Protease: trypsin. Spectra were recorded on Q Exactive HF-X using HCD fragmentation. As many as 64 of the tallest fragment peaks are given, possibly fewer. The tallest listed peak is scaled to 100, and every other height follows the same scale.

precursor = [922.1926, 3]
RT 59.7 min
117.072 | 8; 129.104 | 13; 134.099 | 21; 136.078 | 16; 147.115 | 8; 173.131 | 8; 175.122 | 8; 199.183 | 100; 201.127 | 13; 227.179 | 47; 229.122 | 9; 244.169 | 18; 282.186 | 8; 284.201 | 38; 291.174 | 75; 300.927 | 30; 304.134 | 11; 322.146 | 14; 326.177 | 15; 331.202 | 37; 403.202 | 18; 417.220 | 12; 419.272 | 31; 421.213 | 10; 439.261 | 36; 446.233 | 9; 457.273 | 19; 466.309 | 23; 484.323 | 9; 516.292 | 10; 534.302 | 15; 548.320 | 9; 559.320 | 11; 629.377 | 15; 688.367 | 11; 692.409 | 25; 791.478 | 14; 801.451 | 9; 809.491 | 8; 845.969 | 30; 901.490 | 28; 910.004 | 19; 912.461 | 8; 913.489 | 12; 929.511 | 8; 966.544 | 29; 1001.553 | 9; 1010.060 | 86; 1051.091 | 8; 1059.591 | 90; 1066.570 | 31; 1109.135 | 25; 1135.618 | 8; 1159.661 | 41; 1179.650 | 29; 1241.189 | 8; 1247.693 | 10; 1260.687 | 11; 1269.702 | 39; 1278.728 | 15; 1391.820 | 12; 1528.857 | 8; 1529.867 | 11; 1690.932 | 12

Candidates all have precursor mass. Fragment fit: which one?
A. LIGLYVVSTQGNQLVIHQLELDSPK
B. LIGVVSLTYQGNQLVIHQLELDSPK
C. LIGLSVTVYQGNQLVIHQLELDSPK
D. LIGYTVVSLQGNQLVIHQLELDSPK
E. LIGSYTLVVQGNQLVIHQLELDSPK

Pick D, LIGYTVVSLQGNQLVIHQLELDSPK. b and y ion matches: 17 for A, 17 for B, 17 for C, 22 for D and 18 for E.

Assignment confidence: confident, 99%
Peak identities: 129.10 is y1-H2O; 136.08 is Imm-Y; 147.12 is y1; 173.13 is internal TV-CO; 199.18 is a2; 201.13 is internal TV; 227.18 is b2; 229.12 is internal LD; 244.17 is y2; 284.20 is b3; 304.13 is internal GYT-H2O; 322.15 is internal GYT; 331.20 is y3; 421.21 is internal GYTV; 446.23 is y4; 548.32 is b5; 559.32 is y5; 629.38 is b6-H2O; 688.37 is y6; 801.45 is y7; 845.97 is y15++; 901.49 is y16-NH3++; 910.00 is y16++; 929.51 is y8; 966.54 is y17++; 1001.55 is y18-NH3++; 1010.06 is y18++; 1051.09 is y19-NH3++; 1059.59 is y19++; 1066.57 is y9; 1109.14 is y20++; 1159.66 is y21++; 1179.65 is y10; 1241.19 is y22++; 1260.69 is y23-H2O++; 1269.70 is y23++; 1278.73 is y11; 1391.82 is y12; 1690.93 is y15